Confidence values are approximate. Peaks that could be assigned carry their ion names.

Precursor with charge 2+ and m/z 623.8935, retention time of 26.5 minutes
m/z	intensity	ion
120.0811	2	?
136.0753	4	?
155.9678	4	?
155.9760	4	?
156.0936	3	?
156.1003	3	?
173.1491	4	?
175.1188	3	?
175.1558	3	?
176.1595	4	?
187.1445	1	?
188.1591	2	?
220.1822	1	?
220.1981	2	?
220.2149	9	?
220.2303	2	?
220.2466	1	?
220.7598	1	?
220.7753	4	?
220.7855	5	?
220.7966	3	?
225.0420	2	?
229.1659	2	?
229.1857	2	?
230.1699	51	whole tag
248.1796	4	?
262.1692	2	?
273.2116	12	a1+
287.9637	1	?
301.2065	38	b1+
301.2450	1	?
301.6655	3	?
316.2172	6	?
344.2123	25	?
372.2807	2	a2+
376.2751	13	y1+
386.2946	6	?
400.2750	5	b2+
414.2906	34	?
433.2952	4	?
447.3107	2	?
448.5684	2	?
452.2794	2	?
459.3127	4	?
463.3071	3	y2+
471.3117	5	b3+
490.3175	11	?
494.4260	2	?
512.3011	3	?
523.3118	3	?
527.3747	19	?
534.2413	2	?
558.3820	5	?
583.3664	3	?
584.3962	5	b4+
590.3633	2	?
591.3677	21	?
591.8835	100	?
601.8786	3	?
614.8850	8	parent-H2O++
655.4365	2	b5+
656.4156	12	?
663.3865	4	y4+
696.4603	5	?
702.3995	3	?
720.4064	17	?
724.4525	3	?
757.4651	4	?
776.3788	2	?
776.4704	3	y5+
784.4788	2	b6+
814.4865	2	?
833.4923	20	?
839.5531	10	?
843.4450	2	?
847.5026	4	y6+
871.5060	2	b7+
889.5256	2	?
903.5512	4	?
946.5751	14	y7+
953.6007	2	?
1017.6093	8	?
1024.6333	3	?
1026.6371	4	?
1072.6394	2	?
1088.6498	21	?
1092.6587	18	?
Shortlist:
1. [+229.1629]-AVALAESK[+229.1629] (99%)
Modifications: a TMT 6/10/11-plex tag on the N-terminus and a TMT 6/10/11-plex tag on K8
Molecular formula: C50[13C]8H101N11[15N]2O16
Theoretical neutral mass: 1245.7698 Da
Protein match: Argininosuccinate lyase (argH, A0ABX6NEH3)
Location: 395-402
Measured neutral mass: 1245.772 Da

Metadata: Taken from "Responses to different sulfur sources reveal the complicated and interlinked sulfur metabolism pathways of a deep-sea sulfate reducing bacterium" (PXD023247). The analysed material came from Oceanidesulfovibrio marinus. Proteins were digested with trypsin. The peptide ions were fragmented by HCD; the mass spectrometer was Q Exactive Plus.